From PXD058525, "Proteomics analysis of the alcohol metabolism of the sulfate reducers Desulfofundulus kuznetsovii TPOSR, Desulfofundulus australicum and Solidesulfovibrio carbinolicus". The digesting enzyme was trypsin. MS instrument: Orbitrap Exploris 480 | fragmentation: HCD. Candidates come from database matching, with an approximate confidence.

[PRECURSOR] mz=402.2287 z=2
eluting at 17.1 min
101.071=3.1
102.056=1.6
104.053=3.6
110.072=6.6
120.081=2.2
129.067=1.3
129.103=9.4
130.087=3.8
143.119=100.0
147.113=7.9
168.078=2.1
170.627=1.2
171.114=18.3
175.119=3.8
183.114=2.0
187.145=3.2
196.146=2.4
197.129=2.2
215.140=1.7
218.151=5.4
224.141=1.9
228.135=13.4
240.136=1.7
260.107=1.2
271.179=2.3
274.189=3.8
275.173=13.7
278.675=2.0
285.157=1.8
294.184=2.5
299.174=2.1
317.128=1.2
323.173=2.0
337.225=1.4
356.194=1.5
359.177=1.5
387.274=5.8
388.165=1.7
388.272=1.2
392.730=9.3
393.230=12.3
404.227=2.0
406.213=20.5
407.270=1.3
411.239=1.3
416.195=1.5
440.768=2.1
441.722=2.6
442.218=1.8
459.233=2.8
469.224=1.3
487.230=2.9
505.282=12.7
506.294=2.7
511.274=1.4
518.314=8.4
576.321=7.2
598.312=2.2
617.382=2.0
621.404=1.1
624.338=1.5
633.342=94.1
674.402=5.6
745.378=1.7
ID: GLGAVMGAK - confident, 99%
PTMs: none; Molecular formula: C34H62N10O10S; Calculated monoisotopic mass: 802.4371 Da; Mass error: +7.1 ppm; Intensity explained: 72%; Bonds covered: 7 of 8; Precursor neutral mass: 802.443 Da
Assignments:
mz,ion
101.071,int GA-CO
104.053,imm(M)
129.067,int GA
129.103,y1-H2O
130.087,y1-NH3
143.119,a2
147.113,y1
171.114,b2
218.151,y2
228.135,b3
260.107,int MGA
271.179,a4
275.173,y3
299.174,b4
359.177,int GAVM
406.213,y4
505.282,y5
511.274,b6-H2O
576.321,y6
633.342,y7